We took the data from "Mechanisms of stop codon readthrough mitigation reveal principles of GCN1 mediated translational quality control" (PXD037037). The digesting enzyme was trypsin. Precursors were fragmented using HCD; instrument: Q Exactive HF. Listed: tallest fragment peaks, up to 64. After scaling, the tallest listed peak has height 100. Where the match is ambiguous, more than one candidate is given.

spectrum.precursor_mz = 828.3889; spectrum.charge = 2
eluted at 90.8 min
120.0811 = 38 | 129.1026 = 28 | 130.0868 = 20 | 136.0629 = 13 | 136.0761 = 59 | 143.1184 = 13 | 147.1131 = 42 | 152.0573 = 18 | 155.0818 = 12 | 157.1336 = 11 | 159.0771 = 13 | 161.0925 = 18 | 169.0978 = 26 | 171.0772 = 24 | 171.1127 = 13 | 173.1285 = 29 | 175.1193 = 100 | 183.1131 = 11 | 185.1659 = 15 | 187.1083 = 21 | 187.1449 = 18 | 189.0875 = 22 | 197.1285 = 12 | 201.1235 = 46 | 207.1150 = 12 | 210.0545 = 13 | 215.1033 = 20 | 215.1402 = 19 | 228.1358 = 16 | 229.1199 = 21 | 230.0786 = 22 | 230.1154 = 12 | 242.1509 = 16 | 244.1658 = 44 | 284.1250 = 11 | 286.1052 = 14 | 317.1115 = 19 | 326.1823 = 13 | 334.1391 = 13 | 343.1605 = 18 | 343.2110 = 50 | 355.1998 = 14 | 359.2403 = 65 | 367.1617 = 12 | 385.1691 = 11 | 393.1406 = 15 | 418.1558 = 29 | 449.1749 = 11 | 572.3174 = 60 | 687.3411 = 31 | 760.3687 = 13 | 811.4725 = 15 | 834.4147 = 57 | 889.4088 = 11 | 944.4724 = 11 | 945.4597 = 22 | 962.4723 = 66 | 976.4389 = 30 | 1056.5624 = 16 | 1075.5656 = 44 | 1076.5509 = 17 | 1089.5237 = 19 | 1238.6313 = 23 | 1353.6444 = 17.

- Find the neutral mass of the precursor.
  The value is 1654.763 Da, the product of (m/z − 1.00728) and 2.

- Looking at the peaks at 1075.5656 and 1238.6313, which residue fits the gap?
  The spacing comes out at 163.0657. That corresponds to tyrosine (Y), residue mass 163.0633.

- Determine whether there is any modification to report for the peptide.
  Nope.

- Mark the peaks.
  120.0811 [Imm-F], 136.0761 [Imm-Y], 161.0925 [a2], 169.0978 [int(PA)], 171.0772 [b2-H2O], 175.1193 [y1], 189.0875 [b2], 230.0786 [int(ND)], 230.1154 [int(TQ)], 242.1509 [int(LQ)], 286.1052 [b3-NH3], 317.1115 [int(SND)], 326.1823 [y3-NH3], 343.2110 [y3], 393.1406 [int(NDY)], 418.1558 [b4], 572.3174 [y5], 687.3411 [y6], 834.4147 [y7], 944.4724 [y8-H2O], 945.4597 [y8-NH3], 962.4723 [y8], 1075.5656 [y9], 1238.6313 [y10], 1353.6444 [y11]

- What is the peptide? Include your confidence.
  TSNDYLQFDTQPAR, 99%

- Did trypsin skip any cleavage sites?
  The peptide contains none.

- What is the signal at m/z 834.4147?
  At m/z 834.4147 the ion is y7, which denotes the last 7 residues (FDTQPAR), charge 1+.